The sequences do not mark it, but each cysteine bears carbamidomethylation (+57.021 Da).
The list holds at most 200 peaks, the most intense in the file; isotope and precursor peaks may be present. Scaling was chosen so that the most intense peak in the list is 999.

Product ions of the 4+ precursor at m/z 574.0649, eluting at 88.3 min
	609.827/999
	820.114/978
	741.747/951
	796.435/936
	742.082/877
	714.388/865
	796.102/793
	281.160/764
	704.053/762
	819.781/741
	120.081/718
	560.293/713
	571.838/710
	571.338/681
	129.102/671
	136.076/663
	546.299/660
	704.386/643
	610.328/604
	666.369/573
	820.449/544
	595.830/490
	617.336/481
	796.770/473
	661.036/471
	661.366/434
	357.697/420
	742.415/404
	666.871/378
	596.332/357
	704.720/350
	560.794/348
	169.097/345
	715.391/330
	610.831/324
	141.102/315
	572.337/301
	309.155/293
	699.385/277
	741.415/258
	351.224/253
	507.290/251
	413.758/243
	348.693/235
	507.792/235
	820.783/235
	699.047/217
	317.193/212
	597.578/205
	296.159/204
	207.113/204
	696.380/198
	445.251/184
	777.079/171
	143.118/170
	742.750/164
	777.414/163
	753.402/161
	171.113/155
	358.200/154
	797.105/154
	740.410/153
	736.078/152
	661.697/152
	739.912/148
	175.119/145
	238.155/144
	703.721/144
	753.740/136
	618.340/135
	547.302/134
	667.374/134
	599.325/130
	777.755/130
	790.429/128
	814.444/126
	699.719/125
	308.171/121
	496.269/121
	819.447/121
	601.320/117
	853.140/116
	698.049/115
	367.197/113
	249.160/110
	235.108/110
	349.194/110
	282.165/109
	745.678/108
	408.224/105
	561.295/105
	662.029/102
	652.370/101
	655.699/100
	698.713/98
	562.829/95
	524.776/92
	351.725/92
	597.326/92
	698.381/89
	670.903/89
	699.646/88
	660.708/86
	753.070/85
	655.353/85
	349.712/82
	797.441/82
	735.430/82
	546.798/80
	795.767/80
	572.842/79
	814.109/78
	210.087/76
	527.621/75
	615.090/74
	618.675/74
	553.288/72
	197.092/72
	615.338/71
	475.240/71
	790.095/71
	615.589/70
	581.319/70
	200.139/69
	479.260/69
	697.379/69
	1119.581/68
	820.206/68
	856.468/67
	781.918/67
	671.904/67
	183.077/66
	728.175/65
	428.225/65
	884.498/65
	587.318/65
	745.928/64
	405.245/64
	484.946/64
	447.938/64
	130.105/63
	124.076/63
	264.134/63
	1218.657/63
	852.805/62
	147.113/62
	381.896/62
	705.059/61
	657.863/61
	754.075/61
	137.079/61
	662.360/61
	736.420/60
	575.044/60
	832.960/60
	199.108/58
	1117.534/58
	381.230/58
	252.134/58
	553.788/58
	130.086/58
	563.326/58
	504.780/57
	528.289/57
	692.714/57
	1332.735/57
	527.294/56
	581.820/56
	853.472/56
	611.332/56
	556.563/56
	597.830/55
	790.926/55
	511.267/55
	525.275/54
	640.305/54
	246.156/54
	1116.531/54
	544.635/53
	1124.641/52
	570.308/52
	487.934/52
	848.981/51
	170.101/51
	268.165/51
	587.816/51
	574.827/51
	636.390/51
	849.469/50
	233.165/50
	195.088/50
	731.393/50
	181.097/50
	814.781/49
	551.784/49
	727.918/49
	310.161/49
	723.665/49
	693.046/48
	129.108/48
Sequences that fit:
1. LGHNNWLRQVLFTPATQAAR, 99%
Calculated monoisotopic mass: 2292.2240 Da
Precursor error: +2.8 ppm
Backbone bonds with an ion: 14 of 19
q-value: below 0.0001
Measured neutral mass: 2292.230 Da
Fragment assignments: 120.08 immonium F; 143.12 a2; 171.11 b2; 175.12 y1; 246.16 y2; 308.17 b3; 317.19 y3; 348.69 y7-18^2+; 349.19 y7-18^2+ 13C; 357.70 y7^2+; 358.20 y7^2+ 13C; 408.22 y8^2+; 428.23 y4-17; 445.25 y4; 496.27 b8^2+; 528.29 y5-18; 546.30 y5; 547.30 y5 13C; 551.78 b9-17^2+; 560.29 b9^2+; 560.79 b9^2+ 13C; 561.30 b9^2+ 13C2; 599.33 y6-18; 601.32 b10-17^2+; 609.83 b10^2+; 610.33 b10^2+ 13C; 610.83 b10^2+ 13C2; 611.33 b10^2+ 13C3; 617.34 y6; 618.34 y6 13C; 666.37 b11^2+; 666.87 b11^2+ 13C; 667.37 b11^2+ 13C2; 696.38 y7-18; 697.38 y7-18 13C; 714.39 y7; 715.39 y7 13C; 731.39 b12-17^2+; 781.92 b13-17^2+; 790.43 b13^2+; 790.93 b13^2+ 13C; 1119.58 b9; 1218.66 b10

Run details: Proteins were proteolysed with trypsin. MS/MS on Orbitrap Exploris 480, fragmentation by HCD.